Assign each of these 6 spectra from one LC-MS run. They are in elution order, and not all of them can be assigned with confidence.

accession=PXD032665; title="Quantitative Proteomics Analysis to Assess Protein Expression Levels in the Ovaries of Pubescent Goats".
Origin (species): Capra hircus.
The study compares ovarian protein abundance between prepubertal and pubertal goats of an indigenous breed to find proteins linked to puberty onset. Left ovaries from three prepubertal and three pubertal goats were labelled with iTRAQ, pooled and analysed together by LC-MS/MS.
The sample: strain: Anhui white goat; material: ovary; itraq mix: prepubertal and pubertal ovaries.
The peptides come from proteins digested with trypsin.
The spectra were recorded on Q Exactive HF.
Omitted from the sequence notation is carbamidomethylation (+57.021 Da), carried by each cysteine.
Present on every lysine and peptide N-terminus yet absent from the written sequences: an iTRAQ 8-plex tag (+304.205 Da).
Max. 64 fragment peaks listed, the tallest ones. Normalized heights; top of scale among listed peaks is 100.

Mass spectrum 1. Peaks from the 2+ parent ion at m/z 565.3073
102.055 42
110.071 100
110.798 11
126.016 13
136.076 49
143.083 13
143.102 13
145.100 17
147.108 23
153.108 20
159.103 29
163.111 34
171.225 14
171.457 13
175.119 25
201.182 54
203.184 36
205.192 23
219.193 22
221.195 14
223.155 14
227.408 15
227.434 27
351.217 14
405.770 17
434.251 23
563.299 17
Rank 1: unassigned

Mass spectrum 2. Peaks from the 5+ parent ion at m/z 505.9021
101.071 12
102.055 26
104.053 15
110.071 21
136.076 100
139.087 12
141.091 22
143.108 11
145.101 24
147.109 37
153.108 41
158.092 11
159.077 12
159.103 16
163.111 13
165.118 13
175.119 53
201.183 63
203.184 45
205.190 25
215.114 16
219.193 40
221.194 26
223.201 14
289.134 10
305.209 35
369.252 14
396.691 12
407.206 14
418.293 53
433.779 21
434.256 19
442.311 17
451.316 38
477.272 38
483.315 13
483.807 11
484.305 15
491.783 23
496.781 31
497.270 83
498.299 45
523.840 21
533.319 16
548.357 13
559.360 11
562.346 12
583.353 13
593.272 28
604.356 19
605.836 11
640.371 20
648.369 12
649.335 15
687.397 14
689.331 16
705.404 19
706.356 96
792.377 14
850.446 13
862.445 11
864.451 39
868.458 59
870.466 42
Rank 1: EKELGNEAYKK
ID confidence: very strong
Calculated mass: 2524.4936 Da
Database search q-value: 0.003
Interpreted peaks: 136.08: immonium Y; 498.30: b3^2; 451.32: y1; 305.21: intact tag; 102.06: immonium E; 433.78: b2^2; 523.84: y3^2; 640.37: b6^2; 434.26: b1; 442.31: y2^2; 583.35: b5^2; 559.36: y4^2

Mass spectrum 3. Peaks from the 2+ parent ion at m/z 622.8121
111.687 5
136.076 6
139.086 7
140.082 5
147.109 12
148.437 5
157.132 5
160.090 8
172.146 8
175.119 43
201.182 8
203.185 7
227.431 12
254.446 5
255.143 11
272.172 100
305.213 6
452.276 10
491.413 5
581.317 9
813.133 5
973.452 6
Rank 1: FEYNDPR
ID confidence: very weak
Interpreted peaks: 272.17: y2; 175.12: y1; 255.14: y2-17; 452.28: b1; 581.32: b2; 136.08: immonium Y; 305.21: intact tag; 973.45: b5

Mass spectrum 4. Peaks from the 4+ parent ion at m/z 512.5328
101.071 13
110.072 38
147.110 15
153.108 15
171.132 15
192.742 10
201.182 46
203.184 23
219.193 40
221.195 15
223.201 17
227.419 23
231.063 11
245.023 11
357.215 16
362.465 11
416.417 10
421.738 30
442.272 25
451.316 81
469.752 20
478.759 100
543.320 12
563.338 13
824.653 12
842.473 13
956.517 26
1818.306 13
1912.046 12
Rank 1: HTLGENIADNGGLK
ID confidence: moderate
Interpreted peaks: 478.76: b6^2; 451.32: y1; 110.07: immonium H; 421.74: b5^2; 956.52: b6; 442.27: b1; 469.75: b6-18^2; 357.22: b4^2; 842.47: b5; 543.32: b2

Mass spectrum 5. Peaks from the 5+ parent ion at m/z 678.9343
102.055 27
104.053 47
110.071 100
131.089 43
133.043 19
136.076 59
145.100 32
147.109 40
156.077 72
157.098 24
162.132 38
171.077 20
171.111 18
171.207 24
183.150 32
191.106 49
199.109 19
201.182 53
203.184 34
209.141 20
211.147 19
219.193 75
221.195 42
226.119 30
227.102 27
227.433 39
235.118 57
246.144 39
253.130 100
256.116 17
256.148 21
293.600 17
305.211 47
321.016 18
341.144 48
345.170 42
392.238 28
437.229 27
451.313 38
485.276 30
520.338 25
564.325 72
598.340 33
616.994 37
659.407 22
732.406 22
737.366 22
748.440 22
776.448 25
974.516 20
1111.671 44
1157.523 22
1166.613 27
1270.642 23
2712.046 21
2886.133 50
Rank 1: no reliable match

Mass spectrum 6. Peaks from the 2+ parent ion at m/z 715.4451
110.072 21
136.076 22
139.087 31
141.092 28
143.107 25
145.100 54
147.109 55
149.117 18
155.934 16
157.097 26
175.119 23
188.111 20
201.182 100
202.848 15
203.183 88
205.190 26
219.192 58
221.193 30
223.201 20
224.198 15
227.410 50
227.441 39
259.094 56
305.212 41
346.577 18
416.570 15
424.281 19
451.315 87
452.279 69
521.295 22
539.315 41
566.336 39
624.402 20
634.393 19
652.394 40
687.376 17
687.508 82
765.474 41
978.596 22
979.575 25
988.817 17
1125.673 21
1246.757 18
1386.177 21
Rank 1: FSLLVDK
ID confidence: strong
Calculated mass: 1428.8802 Da
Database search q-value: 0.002
Interpreted peaks: 451.32: y1; 452.28: b1; 305.21: intact tag; 539.32: b2; 765.47: b4; 652.39: b3; 566.34: y2; 979.58: b6; 521.30: b2-18; 978.60: y6; 624.40: a3; 634.39: b3-18; 424.28: a1